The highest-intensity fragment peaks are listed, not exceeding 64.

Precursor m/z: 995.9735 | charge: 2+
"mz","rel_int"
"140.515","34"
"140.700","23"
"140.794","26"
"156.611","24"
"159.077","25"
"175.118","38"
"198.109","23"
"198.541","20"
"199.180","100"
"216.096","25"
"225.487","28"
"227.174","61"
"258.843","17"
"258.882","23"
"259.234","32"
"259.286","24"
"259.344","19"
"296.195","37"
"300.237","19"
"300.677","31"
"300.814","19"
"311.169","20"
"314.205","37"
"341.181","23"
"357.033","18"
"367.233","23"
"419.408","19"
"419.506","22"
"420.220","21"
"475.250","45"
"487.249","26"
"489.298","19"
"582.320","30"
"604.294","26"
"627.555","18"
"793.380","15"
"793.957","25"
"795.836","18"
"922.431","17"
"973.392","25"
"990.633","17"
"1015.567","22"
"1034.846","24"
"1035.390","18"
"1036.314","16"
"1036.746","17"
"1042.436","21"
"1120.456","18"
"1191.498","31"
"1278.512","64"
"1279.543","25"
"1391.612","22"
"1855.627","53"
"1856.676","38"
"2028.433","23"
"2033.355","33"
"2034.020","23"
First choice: LLSASQLSAEEEEEKQAE - firm
Calculated mass: 1989.9379 Da | Bond coverage: 9 of 17 | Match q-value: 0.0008 | Protein: Homeobox protein Hox-B6 (HOXB6, P17509) | Measured neutral mass: 1989.932 Da | Stretches of unproven order: A4-Q6, K15-A17
Marked peaks: {"475.250": "y(4)", "604.294": "y(5)", "1120.456": "y(9)", "1191.498": "y(10)", "1278.512": "y(11)", "1391.612": "y(12)", "227.174": "b(2)", "314.205": "b(3)", "922.431": "b(17)^2", "973.392": "y(8)-H2O", "296.195": "b(3)-H2O", "367.233": "b(4)-H2O", "582.320": "b(6)-H2O", "199.180": "a(2)"}

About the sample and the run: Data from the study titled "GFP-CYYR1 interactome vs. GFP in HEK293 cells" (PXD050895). The sample was sourced from Homo sapiens. The protease used was trypsin. Instrument: Q Exactive HF-X, HCD.